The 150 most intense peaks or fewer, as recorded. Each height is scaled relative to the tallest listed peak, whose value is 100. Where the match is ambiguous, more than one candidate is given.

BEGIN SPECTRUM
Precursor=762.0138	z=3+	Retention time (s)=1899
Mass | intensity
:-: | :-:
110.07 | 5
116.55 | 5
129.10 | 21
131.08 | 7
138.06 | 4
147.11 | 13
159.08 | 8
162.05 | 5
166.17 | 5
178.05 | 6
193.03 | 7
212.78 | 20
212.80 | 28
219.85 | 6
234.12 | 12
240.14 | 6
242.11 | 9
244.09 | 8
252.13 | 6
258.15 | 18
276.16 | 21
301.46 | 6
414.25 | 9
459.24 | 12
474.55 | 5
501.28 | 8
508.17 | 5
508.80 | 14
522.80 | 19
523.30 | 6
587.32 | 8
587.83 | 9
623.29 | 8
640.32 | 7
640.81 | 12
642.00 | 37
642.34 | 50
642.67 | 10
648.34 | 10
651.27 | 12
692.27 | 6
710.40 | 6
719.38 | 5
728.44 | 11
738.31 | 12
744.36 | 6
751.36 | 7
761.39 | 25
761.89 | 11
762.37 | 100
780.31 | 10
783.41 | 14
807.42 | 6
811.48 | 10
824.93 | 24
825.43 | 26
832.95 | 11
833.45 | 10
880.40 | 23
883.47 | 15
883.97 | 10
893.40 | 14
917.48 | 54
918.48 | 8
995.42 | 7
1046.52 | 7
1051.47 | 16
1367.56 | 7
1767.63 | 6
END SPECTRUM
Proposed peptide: NH[Carbamidomethyl]NSIDEQDQEPTAFSPAAR - 0.35
Measured neutral mass: 2283.020 Da
Interpreted peaks: y9 at 917.48 | b6 at 738.31 | y9++ at 459.24 | y6 at 648.34 | y4 at 414.25 | y9 isotope at 918.48 | b5 at 623.29 | y5 at 501.28 | y10 at 1046.52 | b8 at 995.42 | b11 at 1367.56 | y7 at 719.38 | imm. H at 110.07

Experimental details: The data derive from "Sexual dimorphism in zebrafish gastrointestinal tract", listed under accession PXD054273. Material from Danio rerio was analysed. Proteins were proteolysed with trypsin. The instrument was Q Exactive HF, and the fragmentation method was HCD.